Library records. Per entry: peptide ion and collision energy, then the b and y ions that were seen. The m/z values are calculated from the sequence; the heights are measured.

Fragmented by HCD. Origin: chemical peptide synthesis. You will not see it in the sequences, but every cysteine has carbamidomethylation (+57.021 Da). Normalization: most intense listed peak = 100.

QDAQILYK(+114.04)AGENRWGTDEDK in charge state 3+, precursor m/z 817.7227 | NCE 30
#1 m/z 147.113 intensité 9 "y1"
#2 m/z 244.093 intensité 12 "b2"
#3 m/z 262.140 intensité 10 "y2"
#4 m/z 315.130 intensité 21 "b3"
#5 m/z 391.182 intensité 5 "y3"
#6 m/z 443.188 intensité 8 "b4"
#7 m/z 556.273 intensité 5 "b5"
#8 m/z 560.755 intensité 3 "y9^2"
#9 m/z 653.787 intensité 9 "y11^2"
#10 m/z 664.278 intensité 5 "y6"
#11 m/z 689.305 intensité 20 "y12^2"
#12 m/z 810.374 intensité 41 "y13^2"
#13 m/z 850.358 intensité 3 "y7"
#14 m/z 891.906 intensité 74 "y14^2"
#15 m/z 948.448 intensité 100 "y15^2"
#16 m/z 1004.990 intensité 50 "y16^2"
#17 m/z 1069.019 intensité 11 "y17^2"
#18 m/z 1104.538 intensité 19 "y18^2"
#19 m/z 1120.502 intensité 4 "y9"
#20 m/z 1162.051 intensité 8 "y19^2"
#21 m/z 1306.566 intensité 7 "y11"
#22 m/z 1377.603 intensité 7 "y12"
#23 m/z 1619.741 intensité 3 "y13"

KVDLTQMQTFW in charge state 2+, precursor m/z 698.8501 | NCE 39
#1 m/z 205.097 intensité 100 "y1"
#2 m/z 228.171 intensité 4 "b2"
#3 m/z 343.198 intensité 18 "b3"
#4 m/z 352.166 intensité 32 "y2"
#5 m/z 456.282 intensité 10 "b4"
#6 m/z 557.329 intensité 7 "b5"
#7 m/z 685.388 intensité 24 "b6"
#8 m/z 816.428 intensité 13 "b7"
#9 m/z 944.487 intensité 5 "b8"
#10 m/z 1045.535 intensité 4 "b9"

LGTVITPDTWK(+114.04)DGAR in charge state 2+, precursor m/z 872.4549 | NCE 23
#1 m/z 175.119 intensité 3 "y1"
#2 m/z 272.160 intensité 7 "b3"
#3 m/z 303.178 intensité 6 "y3"
#4 m/z 371.229 intensité 25 "b4"
#5 m/z 418.204 intensité 3 "y4"
#6 m/z 484.313 intensité 19 "b5"
#7 m/z 580.278 intensité 5 "y9^2"
#8 m/z 585.361 intensité 19 "b6"
#9 m/z 630.802 intensité 12 "y10^2"
#10 m/z 687.344 intensité 6 "y11^2"
#11 m/z 736.878 intensité 4 "y12^2"
#12 m/z 787.402 intensité 6 "y13^2"
#13 m/z 815.913 intensité 4 "y14^2"
#14 m/z 846.422 intensité 3 "y6"
#15 m/z 947.469 intensité 5 "y7"
#16 m/z 1062.496 intensité 3 "y8"
#17 m/z 1159.549 intensité 100 "y9"
#18 m/z 1260.597 intensité 60 "y10"
#19 m/z 1373.681 intensité 18 "y11"

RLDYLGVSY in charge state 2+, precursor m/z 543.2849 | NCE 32
#1 m/z 182.081 intensité 95 "y1"
#2 m/z 269.113 intensité 100 "y2"
#3 m/z 331.187 intensité 2 "b5^2"
#4 m/z 359.698 intensité 4 "b6^2"
#5 m/z 385.219 intensité 17 "b3"
#6 m/z 452.748 intensité 5 "b8^2"
#7 m/z 548.283 intensité 15 "b4"
#8 m/z 661.367 intensité 20 "b5"
#9 m/z 718.388 intensité 100 "b6"
#10 m/z 817.457 intensité 97 "b7"
#11 m/z 904.489 intensité 35 "b8"

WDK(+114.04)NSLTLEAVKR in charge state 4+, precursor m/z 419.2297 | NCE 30
#1 m/z 175.119 intensité 17 "y1"
#2 m/z 237.163 intensité 8 "y4^2"
#3 m/z 272.836 intensité 2 "y7^3"
#4 m/z 301.685 intensité 13 "y5^2"
#5 m/z 302.114 intensité 4 "b2"
#6 m/z 303.214 intensité 13 "y2"
#7 m/z 310.531 intensité 1 "y8^3"
#8 m/z 358.227 intensité 33 "y6^2"
#9 m/z 402.282 intensité 16 "y3"
#10 m/z 408.751 intensité 97 "y7^2"
#11 m/z 465.293 intensité 16 "y8^2"
#12 m/z 473.319 intensité 54 "y4"
#13 m/z 508.809 intensité 10 "y9^2"
#14 m/z 565.830 intensité 6 "y10^2"
#15 m/z 602.362 intensité 100 "y5"
#16 m/z 658.294 intensité 1 "b4"
#17 m/z 715.446 intensité 23 "y6"
#18 m/z 745.326 intensité 4 "b5"
#19 m/z 816.494 intensité 16 "y7"
#20 m/z 929.578 intensité 1 "y8"

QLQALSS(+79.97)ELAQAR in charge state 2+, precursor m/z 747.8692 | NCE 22
#1 m/z 175.119 intensité 24 "y1"
#2 m/z 242.150 intensité 27 "b2"
#3 m/z 246.156 intensité 30 "y2"
#4 m/z 370.208 intensité 20 "b3"
#5 m/z 374.215 intensité 46 "y3"
#6 m/z 441.246 intensité 17 "b4"
#7 m/z 445.252 intensité 65 "y4"
#8 m/z 554.330 intensité 34 "b5"
#9 m/z 558.336 intensité 27 "y5"
#10 m/z 563.269 intensité 11 "y10^2"
#11 m/z 627.298 intensité 47 "y11^2"
#12 m/z 683.840 intensité 13 "y12^2"
#13 m/z 687.378 intensité 19 "y6"
#14 m/z 941.409 intensité 100 "y8"
#15 m/z 1054.493 intensité 32 "y9"
#16 m/z 1125.530 intensité 50 "y10"

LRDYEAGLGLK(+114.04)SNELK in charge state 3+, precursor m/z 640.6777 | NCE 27
#1 m/z 147.113 intensité 38 "y1"
#2 m/z 260.197 intensité 35 "y2"
#3 m/z 389.239 intensité 14 "y3"
#4 m/z 403.196 intensité 14 "b7^2"
#5 m/z 416.730 intensité 18 "y6^2"
#6 m/z 459.738 intensité 8 "b8^2"
#7 m/z 473.272 intensité 19 "y7^2"
#8 m/z 488.248 intensité 10 "b9^2"
#9 m/z 501.783 intensité 52 "y8^2"
#10 m/z 590.314 intensité 68 "y5"
#11 m/z 665.859 intensité 14 "b11^2"
#12 m/z 677.325 intensité 25 "b5"
#13 m/z 748.362 intensité 27 "b6"
#14 m/z 805.384 intensité 100 "b7"
#15 m/z 830.918 intensité 18 "b14^2"
#16 m/z 832.452 intensité 75 "y6"
#17 m/z 887.460 intensité 13 "b15^2"
#18 m/z 918.468 intensité 60 "b8"
#19 m/z 945.536 intensité 25 "y7"
#20 m/z 975.489 intensité 61 "b9"
#21 m/z 1002.558 intensité 71 "y8"
#22 m/z 1088.573 intensité 23 "b10"

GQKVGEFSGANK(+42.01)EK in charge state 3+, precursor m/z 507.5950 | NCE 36
#1 m/z 147.113 intensité 10 "y1"
#2 m/z 186.087 intensité 22 "b2"
#3 m/z 276.155 intensité 12 "y2"
#4 m/z 300.161 intensité 8 "b6^2"
#5 m/z 314.182 intensité 6 "b3"
#6 m/z 316.174 intensité 3 "y5^2"
#7 m/z 344.685 intensité 1 "y6^2"
#8 m/z 388.201 intensité 3 "y7^2"
#9 m/z 413.251 intensité 7 "b4"
#10 m/z 446.261 intensité 34 "y3"
#11 m/z 470.272 intensité 6 "b5"
#12 m/z 526.256 intensité 3 "y9^2"
#13 m/z 560.304 intensité 59 "y4"
#14 m/z 599.315 intensité 28 "b6"
#15 m/z 631.341 intensité 34 "y5"
#16 m/z 668.349 intensité 8 "y12^2"
#17 m/z 688.362 intensité 100 "y6"
#18 m/z 746.383 intensité 9 "b7"
#19 m/z 775.394 intensité 62 "y7"
#20 m/z 890.437 intensité 2 "b9"
#21 m/z 922.463 intensité 7 "y8"
#22 m/z 1108.527 intensité 6 "y10"
#23 m/z 1207.595 intensité 2 "y11"

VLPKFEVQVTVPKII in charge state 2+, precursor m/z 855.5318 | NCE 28
#1 m/z 213.160 intensité 7 "b2"
#2 m/z 245.186 intensité 3 "y2"
#3 m/z 373.281 intensité 2 "y3"
#4 m/z 470.334 intensité 57 "y4"
#5 m/z 569.402 intensité 5 "y5"
#6 m/z 585.376 intensité 2 "b5"
#7 m/z 670.450 intensité 5 "y6"
#8 m/z 714.419 intensité 2 "b6"
#9 m/z 749.456 intensité 100 "y13^2"
#10 m/z 789.984 intensité 24 "b14^2"
#11 m/z 805.998 intensité 5 "y14^2"
#12 m/z 813.487 intensité 3 "b7"
#13 m/z 897.577 intensité 2 "y8"
#14 m/z 996.645 intensité 2 "y9"
#15 m/z 1040.614 intensité 3 "b9"
#16 m/z 1125.688 intensité 3 "y10"
#17 m/z 1141.662 intensité 7 "b10"
#18 m/z 1240.730 intensité 21 "b11"
#19 m/z 1272.756 intensité 7 "y11"
#20 m/z 1497.904 intensité 5 "y13"

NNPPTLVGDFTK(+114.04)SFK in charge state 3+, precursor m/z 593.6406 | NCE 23
#1 m/z 147.113 intensité 1 "y1"
#2 m/z 229.093 intensité 16 "b2"
#3 m/z 326.146 intensité 1 "b3"
#4 m/z 381.213 intensité 1 "y3"
#5 m/z 436.237 intensité 1 "y6^2"
#6 m/z 522.261 intensité 4 "y8^2"
#7 m/z 571.796 intensité 3 "y9^2"
#8 m/z 623.351 intensité 2 "y4"
#9 m/z 628.338 intensité 1 "y10^2"
#10 m/z 637.330 intensité 4 "b6"
#11 m/z 678.862 intensité 1 "y11^2"
#12 m/z 724.399 intensité 3 "y5"
#13 m/z 727.388 intensité 20 "y12^2"
#14 m/z 775.914 intensité 100 "y13^2"
#15 m/z 832.936 intensité 2 "y14^2"
#16 m/z 871.467 intensité 1 "y6"
#17 m/z 986.494 intensité 1 "y7"
#18 m/z 1043.516 intensité 4 "y8"

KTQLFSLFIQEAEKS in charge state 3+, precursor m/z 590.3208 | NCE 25
#1 m/z 106.050 intensité 13 "y1"
#2 m/z 234.145 intensité 29 "y2"
#3 m/z 282.137 intensité 1 "y5^2"
#4 m/z 309.684 intensité 1 "b5^2"
#5 m/z 346.167 intensité 20 "y6^2"
#6 m/z 353.200 intensité 7 "b6^2"
#7 m/z 358.208 intensité 3 "b3"
#8 m/z 363.187 intensité 14 "y3"
#9 m/z 402.709 intensité 35 "y7^2"
#10 m/z 409.742 intensité 8 "b7^2"
#11 m/z 434.225 intensité 35 "y4"
#12 m/z 471.293 intensité 14 "b4"
#13 m/z 476.243 intensité 25 "y8^2"
#14 m/z 483.276 intensité 25 "b8^2"
#15 m/z 532.785 intensité 3 "y9^2"
#16 m/z 539.818 intensité 12 "b9^2"
#17 m/z 563.267 intensité 58 "y5"
#18 m/z 603.848 intensité 7 "b10^2"
#19 m/z 618.361 intensité 18 "b5"
#20 m/z 668.369 intensité 12 "b11^2"
#21 m/z 691.326 intensité 100 "y6"
#22 m/z 703.888 intensité 6 "b12^2"
#23 m/z 705.393 intensité 36 "b6"
#24 m/z 768.409 intensité 5 "b13^2"
#25 m/z 804.410 intensité 60 "y7"
#26 m/z 818.477 intensité 97 "b7"
#27 m/z 832.456 intensité 3 "b14^2"
#28 m/z 951.478 intensité 30 "y8"
#29 m/z 965.545 intensité 89 "b8"
#30 m/z 1064.562 intensité 2 "y9"
#31 m/z 1078.630 intensité 19 "b9"
#32 m/z 1151.594 intensité 2 "y10"
#33 m/z 1206.688 intensité 1 "b10"
#34 m/z 1535.810 intensité 1 "b13"